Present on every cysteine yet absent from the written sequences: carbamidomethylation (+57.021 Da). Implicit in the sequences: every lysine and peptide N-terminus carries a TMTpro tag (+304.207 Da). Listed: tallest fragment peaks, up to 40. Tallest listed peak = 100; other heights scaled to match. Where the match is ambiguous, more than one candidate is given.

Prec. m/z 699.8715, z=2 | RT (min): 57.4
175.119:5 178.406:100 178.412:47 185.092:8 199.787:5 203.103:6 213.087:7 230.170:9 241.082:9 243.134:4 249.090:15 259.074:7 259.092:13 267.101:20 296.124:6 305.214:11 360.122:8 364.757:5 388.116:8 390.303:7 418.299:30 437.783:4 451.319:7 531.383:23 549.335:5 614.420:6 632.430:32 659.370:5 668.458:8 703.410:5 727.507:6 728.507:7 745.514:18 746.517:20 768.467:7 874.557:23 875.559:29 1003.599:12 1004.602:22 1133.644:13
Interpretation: LITLEEEM(ox)T [99%]
Elemental formula: C54[13C]7H104N10[15N]2O22S | Calculated mass: 1397.7284 Da | Mass error: +0.0 ppm | Bond coverage: 7 of 8 | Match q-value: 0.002 | From protein: Protein disulfide-isomerase (P4HB, P07237) | Residues: 317-325 | Organism: Homo sapiens | Termini: one end was not made by the enzyme | Residues the ladder does not order: M8-T9
Peak annotations:
- b3, 632.430
- b1, 418.299
- b2, 531.383
- b5, 874.557
- y2, 267.101
- b4, 745.514
- y2-H2O, 249.090
- b6, 1003.599
- intact tag, 305.214
- a1, 390.303
- b3-H2O, 614.420
- b4-H2O, 727.507
- y2-CH4SO, 203.103

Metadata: The sample derives from Homo sapiens. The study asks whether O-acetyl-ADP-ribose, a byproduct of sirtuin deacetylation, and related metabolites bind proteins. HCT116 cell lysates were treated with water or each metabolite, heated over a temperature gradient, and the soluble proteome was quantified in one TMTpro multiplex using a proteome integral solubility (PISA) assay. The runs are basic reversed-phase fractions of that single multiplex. Peptides were generated by digestion with trypsin. Spectra were acquired by HCD fragmentation; the instrument was Orbitrap Fusion Lumos.